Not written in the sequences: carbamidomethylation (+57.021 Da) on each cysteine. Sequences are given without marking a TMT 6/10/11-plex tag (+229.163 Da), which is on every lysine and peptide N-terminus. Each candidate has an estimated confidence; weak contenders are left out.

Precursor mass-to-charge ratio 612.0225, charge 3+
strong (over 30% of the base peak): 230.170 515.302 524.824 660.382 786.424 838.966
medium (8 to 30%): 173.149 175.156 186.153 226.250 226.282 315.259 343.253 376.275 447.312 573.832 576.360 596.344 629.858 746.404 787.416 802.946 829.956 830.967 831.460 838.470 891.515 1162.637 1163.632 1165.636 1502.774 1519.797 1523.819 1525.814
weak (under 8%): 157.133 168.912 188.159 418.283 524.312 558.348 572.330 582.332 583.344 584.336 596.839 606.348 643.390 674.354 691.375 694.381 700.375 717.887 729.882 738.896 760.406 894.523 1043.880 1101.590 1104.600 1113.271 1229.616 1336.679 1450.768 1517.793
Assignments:
- cleaved tag, 230.170
- b3, 515.302
- y5++, 524.824
- y8++, 660.382
- b6, 786.424
- b8++, 629.858
- y3, 576.360
- y2, 447.312
- y10++, 746.404
- a1, 315.259
- b1, 343.253
- y1, 376.275
- y6-NH3++, 573.832
- y4, 691.375
- b4, 572.330
- y6++, 582.332
- y4-NH3, 674.354
- b9++, 694.381
- prec-NH3+++, 606.348
- b10++, 729.882
- y9++, 717.887
- y3-H2O, 558.348
Interpretation: LGDGVDKDEAK 0.99
Modifications: only the fixed ones
Monoisotopic mass: 1833.0452 Da
Explained intensity: 51%
Cleavages seen: 10 of 10
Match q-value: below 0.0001
Source protein: Cytochrome c oxidase assembly factor 7 (COA7, Q96BR5)
Protein positions: 196-206
Protein's organism: Homo sapiens
Observed mass: 1833.046 Da
Residues whose order the peaks leave open: none

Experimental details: Sample from Homo sapiens. Conditions of this sample: strain: SaOS-2; material: osteosarcoma cells; tmt mix: MST4 overexpression and empty vector control, three replicates each. Digested with trypsin. Mass spectrometer Orbitrap Fusion, fragmentation HCD.